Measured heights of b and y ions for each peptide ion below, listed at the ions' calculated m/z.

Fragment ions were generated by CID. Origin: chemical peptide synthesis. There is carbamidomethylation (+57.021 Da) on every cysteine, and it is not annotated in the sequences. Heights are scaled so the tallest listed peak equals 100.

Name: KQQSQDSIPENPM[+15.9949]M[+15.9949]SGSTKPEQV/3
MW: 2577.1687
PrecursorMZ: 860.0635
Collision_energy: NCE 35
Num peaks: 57
246.1448 1 y2
257.1608 1 b2
351.1951 1 y6++
358.1721 1 b6++
375.1874 1 y3
385.2194 1 b3
401.6881 1 b7++
423.2218 1 y8++
458.2302 1 b8++
472.2402 6 y4
472.2514 6 b4
506.7565 1 b9++
540.2555 1 y10++
571.2778 1 b10++
600.3100 3 b5
600.3351 3 y5
613.7732 1 y11++
628.2993 1 b11++
662.2996 19 y12++
701.3828 2 y6
715.3369 1 b6
719.3210 7 y13++
750.3434 1 b13++
783.8423 1 y14++
788.4149 2 y7
802.3690 2 b7
823.8611 8 b14++
832.3687 100 y15++
845.4363 3 y8
867.3771 1 b15++
888.9108 2 y16++
895.8878 1 b16++
915.4531 54 b8
932.4268 3 y17++
932.4683 3 y9
939.4039 1 b17++
989.9277 2 b18++
989.9402 2 y18++
1012.5058 1 b9
1053.9696 9 y19++
1053.9752 9 b19++
1079.5038 1 y10
1102.5016 1 b20++
1141.5483 4 b10
1161.5149 1 y21++
1167.0228 3 b21++
1225.5442 1 y22++
1226.5392 1 y11
1231.0521 1 b22++
1255.5913 7 b11
1323.5919 2 y12
1352.6440 1 b12
1437.6349 1 y13
1499.6794 1 b13
1566.6775 1 y14
1646.7148 1 b14
1663.7302 1 y15

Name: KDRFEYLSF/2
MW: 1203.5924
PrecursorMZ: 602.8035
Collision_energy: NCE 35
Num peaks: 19
244.1292 4 b2
253.1183 29 y2
274.1530 1 b4++
366.2024 4 y3
400.2303 4 b3
420.2060 8 b6++
476.7480 82 b7++
481.2425 1 y7++
520.2640 100 b8++
529.2657 25 y4
547.2987 3 b4
658.3083 1 y5
676.3413 21 b5
805.3767 1 y6
839.4046 17 b6
952.4887 54 b7
961.4778 13 y7
1039.5208 8 b8
1076.5048 9 y8

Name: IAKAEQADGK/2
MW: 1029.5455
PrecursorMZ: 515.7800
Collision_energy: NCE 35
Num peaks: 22
147.1128 5 y1
185.1284 20 b2
204.1343 17 y2
257.1552 3 b5++
313.2234 10 b3
319.1612 17 y3
321.1845 5 b6++
324.1534 6 y6++
384.2605 22 b4
390.1983 23 y4
414.2165 20 b8++
423.7194 100 y8++
459.2380 49 y9++
518.2569 4 y5
641.3617 39 b6
647.2995 52 y6
712.3988 7 b7
718.3366 47 y7
827.4258 44 b8
846.4316 26 y8
884.4472 29 b9
917.4687 4 y9

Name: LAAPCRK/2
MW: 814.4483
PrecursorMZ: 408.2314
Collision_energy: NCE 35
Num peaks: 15
147.1128 3 y1
185.1284 34 b2
256.1656 14 b3
280.6523 28 y4++
303.2139 2 y2
316.1709 100 y5++
335.1787 6 b6++
351.6894 32 y6++
353.2183 2 b4
463.2446 5 y3
513.2490 1 b5
560.2973 68 y4
631.3344 29 y5
669.3501 3 b6
702.3716 5 y6